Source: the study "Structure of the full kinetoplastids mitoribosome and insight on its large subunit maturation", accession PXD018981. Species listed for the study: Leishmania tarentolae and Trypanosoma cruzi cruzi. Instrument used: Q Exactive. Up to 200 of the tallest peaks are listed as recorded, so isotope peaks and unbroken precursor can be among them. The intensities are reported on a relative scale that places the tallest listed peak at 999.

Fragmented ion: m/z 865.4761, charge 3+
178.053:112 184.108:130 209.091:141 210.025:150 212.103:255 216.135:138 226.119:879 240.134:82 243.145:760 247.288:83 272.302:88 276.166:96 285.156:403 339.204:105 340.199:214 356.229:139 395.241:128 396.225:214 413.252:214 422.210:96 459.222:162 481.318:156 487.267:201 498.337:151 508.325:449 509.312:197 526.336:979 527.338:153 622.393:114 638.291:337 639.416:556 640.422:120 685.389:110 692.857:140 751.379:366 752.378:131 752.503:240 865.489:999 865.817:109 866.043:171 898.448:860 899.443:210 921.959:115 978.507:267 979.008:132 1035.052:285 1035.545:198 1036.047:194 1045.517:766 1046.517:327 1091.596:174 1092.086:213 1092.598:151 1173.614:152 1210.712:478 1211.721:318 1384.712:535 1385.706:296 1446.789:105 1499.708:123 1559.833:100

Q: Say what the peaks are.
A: 276.166 [y2], 638.291 [y5], 751.379 [y6], 898.448 [y7], 1045.517 [y8], 1173.614 [y9], 1384.712 [y11], 692.857 [y11^2], 921.959 [y15^2], 978.507 [y16^2], 1035.052 [y17^2], 1091.596 [y18^2], 285.156 [b3], 413.252 [b4], 526.336 [b5], 639.416 [b6], 752.503 [b7], 1210.712 [b11], 395.241 [b4-H2O], 396.225 [b4-NH3], 508.325 [b5-H2O], 509.312 [b5-NH3], 622.393 [b6-NH3], 498.337 [a5], 865.489 [p^3], 184.108 [internal PN-CO], 212.103 [internal PN], 216.135 [internal SK], 243.145 [internal NK], 340.199 [internal PNK], 356.229 [internal LNK], 459.222 [internal SKQD], 487.267 [internal PNKF], 527.338 [b5 isotope], 640.422 [b6 isotope], 752.378 [y6 isotope], 865.817 [p^3 isotope], 899.443 [y7 isotope], 979.008 [y16^2 isotope], 1035.545 [y17^2 isotope], 1036.047 [y17^2 2nd isotope], 1046.517 [y8 isotope], 1092.086 [y18^2 isotope], 1092.598 [y18^2 2nd isotope], 1211.721 [b11 isotope], 1385.706 [y11 isotope]

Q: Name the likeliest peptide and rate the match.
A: {"GLNKLILSKQDPNKFFITC[Carbamidomethyl]TTR": "99%"}

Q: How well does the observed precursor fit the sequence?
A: With a calculated m/z of 865.4756, the error comes to +0.6 ppm.